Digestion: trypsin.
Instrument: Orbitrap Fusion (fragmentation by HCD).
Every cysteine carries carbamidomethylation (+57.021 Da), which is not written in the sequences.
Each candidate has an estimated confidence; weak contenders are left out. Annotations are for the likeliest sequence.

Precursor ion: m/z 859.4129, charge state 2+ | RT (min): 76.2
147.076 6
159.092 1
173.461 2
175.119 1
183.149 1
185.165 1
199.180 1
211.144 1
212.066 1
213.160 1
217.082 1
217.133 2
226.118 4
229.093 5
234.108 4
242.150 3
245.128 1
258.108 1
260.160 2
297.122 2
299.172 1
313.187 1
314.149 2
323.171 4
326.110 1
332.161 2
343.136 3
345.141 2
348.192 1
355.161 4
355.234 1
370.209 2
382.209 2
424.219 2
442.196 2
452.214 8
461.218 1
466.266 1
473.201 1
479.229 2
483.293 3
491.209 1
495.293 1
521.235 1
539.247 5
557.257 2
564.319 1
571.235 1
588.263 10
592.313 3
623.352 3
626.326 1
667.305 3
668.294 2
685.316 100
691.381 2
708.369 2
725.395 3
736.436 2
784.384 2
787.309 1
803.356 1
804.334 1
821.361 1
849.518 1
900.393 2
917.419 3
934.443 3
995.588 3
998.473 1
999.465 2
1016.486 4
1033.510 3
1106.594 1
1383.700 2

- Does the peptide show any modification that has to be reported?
  Modifications to report: none.

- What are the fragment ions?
  y1 +Q 147.08 | y2 +S 234.11 | y4 +QE 491.21 | y5 +P 588.26 | y6 +P 685.32 | y7 +V 784.38 | b2 +NN 229.09 | b3 +N 343.14 | b7 821.36 | b8 +L 934.44 | b9 +V 1033.51 | y2-NH3 217.08 | y3-H2O 345.14 | y4-H2O 473.20 | y5-NH3 571.24 | y6-H2O 667.31 | y6-NH3 668.29 | b2-NH3 212.07 | b3-NH3 326.11 | b7-NH3 804.33 | b8-NH3 917.42 | b9-NH3 1016.49 | int(LV-CO) 185.17 | int(LV) 213.16 | int(PF-CO) 217.13 | int(PQ) 226.12 | int(PF) 245.13 | int(QE) 258.11 | int(PFS-H2O) 314.15 | int(PPQ) 323.17 | int(PFS) 332.16 | int(SFL) 348.19 | int(PQE) 355.16 | int(PQES) 442.20 | int(PPQE) 452.21 | int(PFSF) 479.23 | int(PPQES) 539.25 | int(PFSFL) 592.31 | int(PFSFLV) 691.38

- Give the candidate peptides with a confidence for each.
  NNNPFSFLVPPQESQ - 0.99

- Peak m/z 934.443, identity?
  The peak at m/z 934.443 is the ion b8, which here means the first 8 residues (NNNPFSFL), charge 1+.